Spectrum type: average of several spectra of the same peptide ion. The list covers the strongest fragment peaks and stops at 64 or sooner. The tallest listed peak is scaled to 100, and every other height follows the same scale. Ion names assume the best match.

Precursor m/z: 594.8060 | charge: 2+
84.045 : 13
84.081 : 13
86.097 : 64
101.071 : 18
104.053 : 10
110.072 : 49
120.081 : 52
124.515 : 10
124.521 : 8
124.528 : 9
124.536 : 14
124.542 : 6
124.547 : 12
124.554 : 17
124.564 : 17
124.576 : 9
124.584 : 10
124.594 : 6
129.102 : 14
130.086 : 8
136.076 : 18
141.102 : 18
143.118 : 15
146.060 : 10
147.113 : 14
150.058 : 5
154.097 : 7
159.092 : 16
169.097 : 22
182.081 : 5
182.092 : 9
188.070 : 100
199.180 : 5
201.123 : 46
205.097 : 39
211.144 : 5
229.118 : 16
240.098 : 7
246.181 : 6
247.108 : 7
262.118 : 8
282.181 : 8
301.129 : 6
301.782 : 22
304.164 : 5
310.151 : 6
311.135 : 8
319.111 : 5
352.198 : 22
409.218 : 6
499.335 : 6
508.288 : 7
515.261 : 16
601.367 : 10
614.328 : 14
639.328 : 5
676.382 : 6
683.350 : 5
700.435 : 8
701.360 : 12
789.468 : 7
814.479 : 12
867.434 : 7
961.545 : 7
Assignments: y1 = 205.10, y2 = 304.16, b3 = 352.20, b4 = 515.26, b5 = 614.33, b6 = 701.36, b6-H2O = 683.35, b8-H2O = 867.43, imm L/I = 86.10, imm H = 110.07, imm Y = 136.08, imm W = 159.09
Interpretation: TIHYVSPSVW - 0.99
PTMs: none
Elemental formula: C57H81N13O15
Theoretical neutral mass: 1187.5975 Da
Bond coverage: 6 of 9
From protein: Lipid-A-disaccharide synthase (lpxB, P10441)
Protein positions: 117-126
Taxon: Escherichia coli
Residues whose order the peaks leave open: T1-H3, P7-S8

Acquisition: Taxonomy: Escherichia coli. Precursor fragmentation: HCD.